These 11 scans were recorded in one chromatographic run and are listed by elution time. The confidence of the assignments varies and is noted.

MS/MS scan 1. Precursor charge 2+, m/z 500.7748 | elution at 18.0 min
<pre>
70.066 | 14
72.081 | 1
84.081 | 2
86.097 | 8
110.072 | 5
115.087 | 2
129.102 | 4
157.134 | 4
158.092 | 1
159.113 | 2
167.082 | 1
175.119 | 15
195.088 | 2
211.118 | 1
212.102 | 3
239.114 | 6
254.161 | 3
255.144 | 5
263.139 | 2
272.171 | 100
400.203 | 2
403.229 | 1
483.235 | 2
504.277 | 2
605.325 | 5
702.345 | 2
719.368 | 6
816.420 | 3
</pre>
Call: no reliable match

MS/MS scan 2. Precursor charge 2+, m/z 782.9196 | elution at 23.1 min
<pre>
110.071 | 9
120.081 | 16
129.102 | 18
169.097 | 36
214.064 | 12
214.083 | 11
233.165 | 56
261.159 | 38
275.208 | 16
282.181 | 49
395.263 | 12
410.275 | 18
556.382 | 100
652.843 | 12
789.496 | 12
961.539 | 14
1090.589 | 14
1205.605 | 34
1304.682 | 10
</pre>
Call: IFVDEGDTVKRGTK
Confidence: 0.90
Not ruled out: none found
Matched peaks:
| m/z | ion |
|---|---|
| 120.081 | immonium F |
| 129.102 | y1-H2O |
| 233.165 | a2 |
| 261.159 | b2 |
| 652.843 | y12^2 |
| 789.496 | y7 |
| 961.539 | y9 |
| 1090.589 | y10 |
| 1205.605 | y11 |
| 1304.682 | y12 |

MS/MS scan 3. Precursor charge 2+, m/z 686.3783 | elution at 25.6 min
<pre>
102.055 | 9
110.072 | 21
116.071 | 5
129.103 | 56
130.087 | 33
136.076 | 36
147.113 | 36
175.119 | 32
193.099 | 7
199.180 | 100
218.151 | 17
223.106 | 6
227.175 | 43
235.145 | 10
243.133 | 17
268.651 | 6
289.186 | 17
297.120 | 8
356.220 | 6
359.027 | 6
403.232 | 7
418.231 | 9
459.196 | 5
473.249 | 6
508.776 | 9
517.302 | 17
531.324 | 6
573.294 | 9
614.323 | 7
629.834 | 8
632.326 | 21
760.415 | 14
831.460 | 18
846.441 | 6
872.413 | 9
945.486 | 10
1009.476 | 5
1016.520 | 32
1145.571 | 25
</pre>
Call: ILDANAKDIEAAK
Confidence: 0.90
Not ruled out: none found
From protein: Gamma-glutamyl phosphate reductase (proA, A0A1I7MTP2)
Matched peaks:
| m/z | ion |
|---|---|
| 102.055 | immonium E |
| 129.103 | y1-H2O |
| 130.087 | y1-NH3 |
| 147.113 | y1 |
| 199.180 | a2 |
| 218.151 | y2 |
| 227.175 | b2 |
| 243.133 | IE internal |
| 289.186 | y3 |
| 418.231 | y4 |
| 573.294 | y11^2 |
| 629.834 | y12^2 |
| 1145.571 | y11 |

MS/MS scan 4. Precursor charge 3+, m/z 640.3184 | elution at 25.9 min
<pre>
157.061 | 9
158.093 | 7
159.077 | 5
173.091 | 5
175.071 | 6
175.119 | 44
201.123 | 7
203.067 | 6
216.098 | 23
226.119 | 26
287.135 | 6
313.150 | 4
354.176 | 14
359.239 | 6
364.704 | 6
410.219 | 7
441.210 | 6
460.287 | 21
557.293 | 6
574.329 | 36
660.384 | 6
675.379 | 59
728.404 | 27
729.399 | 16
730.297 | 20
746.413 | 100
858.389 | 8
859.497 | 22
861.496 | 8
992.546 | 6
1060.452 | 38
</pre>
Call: unidentified

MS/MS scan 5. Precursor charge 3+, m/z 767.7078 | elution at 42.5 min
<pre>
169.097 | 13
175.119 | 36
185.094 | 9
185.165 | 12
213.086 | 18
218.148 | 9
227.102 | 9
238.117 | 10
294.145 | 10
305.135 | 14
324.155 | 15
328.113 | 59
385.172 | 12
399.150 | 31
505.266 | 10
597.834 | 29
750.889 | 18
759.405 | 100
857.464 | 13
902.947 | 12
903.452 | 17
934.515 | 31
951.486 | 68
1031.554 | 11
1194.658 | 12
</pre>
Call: none found

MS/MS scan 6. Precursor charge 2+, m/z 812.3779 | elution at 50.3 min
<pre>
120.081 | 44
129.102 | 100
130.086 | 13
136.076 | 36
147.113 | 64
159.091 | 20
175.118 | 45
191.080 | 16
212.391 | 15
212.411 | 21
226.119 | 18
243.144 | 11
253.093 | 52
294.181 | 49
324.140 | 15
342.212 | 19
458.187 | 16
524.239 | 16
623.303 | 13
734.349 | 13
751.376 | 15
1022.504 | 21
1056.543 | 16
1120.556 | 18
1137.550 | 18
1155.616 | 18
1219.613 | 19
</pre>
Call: YWHDATVQVDDFK
Confidence: 0.95
Not ruled out: none found
From protein: Putative spermidine/putrescine transport system substrate-binding protein (SAMN04488557_2572, A0A1I7NL44)
Matched peaks:
| m/z | ion |
|---|---|
| 120.081 | immonium F |
| 129.102 | y1-H2O |
| 130.086 | y1-NH3 |
| 136.076 | immonium Y |
| 147.113 | y1 |
| 159.091 | immonium W |
| 253.093 | HD internal |
| 294.181 | y2 |
| 458.187 | QVDD internal |
| 524.239 | y4 |
| 623.303 | y5 |
| 734.349 | y6-NH3 |
| 751.376 | y6 |
| 1022.504 | y9 |
| 1137.550 | y10 |

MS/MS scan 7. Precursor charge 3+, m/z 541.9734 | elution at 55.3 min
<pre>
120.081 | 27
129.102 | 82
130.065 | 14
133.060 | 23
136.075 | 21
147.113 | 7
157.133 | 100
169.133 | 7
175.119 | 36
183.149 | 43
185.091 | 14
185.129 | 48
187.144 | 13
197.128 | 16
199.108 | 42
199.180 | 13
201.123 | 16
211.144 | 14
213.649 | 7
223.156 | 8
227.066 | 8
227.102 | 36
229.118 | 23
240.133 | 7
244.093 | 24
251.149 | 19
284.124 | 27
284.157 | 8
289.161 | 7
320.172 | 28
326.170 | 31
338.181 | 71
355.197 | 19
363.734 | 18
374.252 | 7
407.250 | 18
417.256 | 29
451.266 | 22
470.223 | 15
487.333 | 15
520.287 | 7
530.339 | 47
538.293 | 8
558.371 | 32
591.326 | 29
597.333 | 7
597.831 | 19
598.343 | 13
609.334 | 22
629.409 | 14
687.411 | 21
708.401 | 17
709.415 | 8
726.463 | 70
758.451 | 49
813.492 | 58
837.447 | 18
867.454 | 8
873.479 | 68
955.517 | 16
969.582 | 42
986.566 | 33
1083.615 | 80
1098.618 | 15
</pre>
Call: ALIDQPLDAEAIARK
Confidence: 0.70
Not ruled out: ALLDQPLDAEAIARK, probability 0.30
I/L variants: identical fragment masses.
Matched peaks under the best match:
| m/z | ion |
|---|---|
| 129.102 | y1-H2O |
| 147.113 | y1 |
| 157.133 | a2 |
| 185.129 | b2 |
| 326.170 | PLD internal |
| 374.252 | y3 |
| 487.333 | y4 |
| 558.371 | y5 |
| 597.333 | y11-H2O^2 |
| 597.831 | y11-NH3^2 |
| 687.411 | y6 |
| 758.451 | y7 |
| 873.479 | y8 |
| 986.566 | y9 |
| 1083.615 | y10 |

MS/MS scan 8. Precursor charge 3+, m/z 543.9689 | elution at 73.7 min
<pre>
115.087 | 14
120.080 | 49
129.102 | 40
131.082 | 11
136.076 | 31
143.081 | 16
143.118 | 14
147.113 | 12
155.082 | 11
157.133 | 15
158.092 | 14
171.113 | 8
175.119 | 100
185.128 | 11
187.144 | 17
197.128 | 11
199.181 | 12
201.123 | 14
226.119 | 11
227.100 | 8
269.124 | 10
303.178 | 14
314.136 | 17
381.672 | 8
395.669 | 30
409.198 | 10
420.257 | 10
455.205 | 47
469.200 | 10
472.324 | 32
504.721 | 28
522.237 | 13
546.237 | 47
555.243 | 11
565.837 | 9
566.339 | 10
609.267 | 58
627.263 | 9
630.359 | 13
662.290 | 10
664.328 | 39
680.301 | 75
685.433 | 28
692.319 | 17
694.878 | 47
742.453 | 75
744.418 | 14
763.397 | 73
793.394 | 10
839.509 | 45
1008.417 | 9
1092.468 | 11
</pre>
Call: unassigned

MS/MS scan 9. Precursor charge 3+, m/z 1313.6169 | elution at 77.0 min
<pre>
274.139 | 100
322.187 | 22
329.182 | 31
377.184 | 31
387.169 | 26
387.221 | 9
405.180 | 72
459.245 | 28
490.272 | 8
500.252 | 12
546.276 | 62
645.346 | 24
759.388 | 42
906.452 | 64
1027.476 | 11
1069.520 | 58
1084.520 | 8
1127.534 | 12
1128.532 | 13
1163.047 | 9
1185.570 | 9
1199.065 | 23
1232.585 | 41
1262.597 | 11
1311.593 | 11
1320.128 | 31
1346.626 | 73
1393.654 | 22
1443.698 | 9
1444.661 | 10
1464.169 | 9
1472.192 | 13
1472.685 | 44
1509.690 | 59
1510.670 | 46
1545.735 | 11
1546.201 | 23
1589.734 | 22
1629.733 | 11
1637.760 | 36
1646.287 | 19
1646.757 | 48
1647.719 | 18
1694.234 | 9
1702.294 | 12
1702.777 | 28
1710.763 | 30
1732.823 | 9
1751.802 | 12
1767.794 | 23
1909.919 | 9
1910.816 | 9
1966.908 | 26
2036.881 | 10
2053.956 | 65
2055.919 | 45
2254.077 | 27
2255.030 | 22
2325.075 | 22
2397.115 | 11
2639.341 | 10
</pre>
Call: unidentified

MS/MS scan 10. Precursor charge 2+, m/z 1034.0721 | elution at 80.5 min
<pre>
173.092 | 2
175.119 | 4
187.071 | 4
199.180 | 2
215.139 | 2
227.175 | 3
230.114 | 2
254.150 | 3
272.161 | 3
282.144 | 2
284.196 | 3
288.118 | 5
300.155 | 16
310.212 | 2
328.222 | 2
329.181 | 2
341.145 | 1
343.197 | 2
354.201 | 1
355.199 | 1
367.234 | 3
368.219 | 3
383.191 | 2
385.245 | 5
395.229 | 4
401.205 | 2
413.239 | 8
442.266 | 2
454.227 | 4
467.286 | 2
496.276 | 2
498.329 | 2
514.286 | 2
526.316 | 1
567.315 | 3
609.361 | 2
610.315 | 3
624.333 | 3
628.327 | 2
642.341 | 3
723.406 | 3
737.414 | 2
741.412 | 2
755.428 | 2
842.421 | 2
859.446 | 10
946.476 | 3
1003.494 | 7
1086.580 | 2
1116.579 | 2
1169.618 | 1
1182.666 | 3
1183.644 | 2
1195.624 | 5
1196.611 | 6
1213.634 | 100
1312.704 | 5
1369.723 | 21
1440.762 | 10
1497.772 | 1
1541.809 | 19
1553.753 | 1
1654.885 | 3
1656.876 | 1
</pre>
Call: EGVLITAGIPLGSPGATNMIR
Confidence: 0.70
Not ruled out: EGLVITAGIPLGSPGATNMIR, probability 0.20
The order of two neighbouring residues is in doubt.
Matched peaks under the best match:
| m/z | ion |
|---|---|
| 173.092 | TA internal |
| 175.119 | y1 |
| 187.071 | b2 |
| 199.180 | LI-CO internal |
| 215.139 | IT internal |
| 227.175 | LI internal |
| 230.114 | TAG internal |
| 310.212 | LIT-H2O internal |
| 328.222 | LIT internal |
| 343.197 | ITAG internal |
| 355.199 | PLGS internal |
| 723.406 | b8-H2O |
| 741.412 | b8 |
| 842.421 | y8-NH3 |
| 859.446 | y8 |
| 946.476 | y9 |
| 1003.494 | y10 |
| 1116.579 | y11 |
| 1195.624 | y12-H2O |
| 1196.611 | y12-NH3 |
| 1213.634 | y12 |

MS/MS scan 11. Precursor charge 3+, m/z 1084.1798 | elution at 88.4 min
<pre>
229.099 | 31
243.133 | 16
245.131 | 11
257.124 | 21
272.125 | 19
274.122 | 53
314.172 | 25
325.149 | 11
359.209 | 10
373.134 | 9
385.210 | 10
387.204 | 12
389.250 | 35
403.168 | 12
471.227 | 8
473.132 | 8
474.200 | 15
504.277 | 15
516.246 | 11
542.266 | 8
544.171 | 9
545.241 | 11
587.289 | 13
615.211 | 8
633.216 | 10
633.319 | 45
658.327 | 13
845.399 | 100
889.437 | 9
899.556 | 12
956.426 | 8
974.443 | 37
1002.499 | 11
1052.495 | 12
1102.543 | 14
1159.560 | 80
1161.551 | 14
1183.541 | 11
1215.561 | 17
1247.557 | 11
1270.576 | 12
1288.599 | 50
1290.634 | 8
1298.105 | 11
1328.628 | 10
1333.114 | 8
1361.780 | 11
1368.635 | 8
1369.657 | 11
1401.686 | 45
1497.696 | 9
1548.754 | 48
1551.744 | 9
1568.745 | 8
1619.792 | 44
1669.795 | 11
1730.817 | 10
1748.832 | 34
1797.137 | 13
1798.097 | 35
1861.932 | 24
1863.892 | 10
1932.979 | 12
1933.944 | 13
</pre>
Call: unassigned

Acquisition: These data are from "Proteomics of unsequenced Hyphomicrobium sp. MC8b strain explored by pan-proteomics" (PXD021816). Derived from Hyphomicrobium sp. MC8b. Experimental condition: strain: MC8b; material: cells; medium: mineral minimal medium; time: exponential phase; genome: PRJEB40967. Digest: trypsin. Tandem mass spectra were obtained on Q Exactive HF.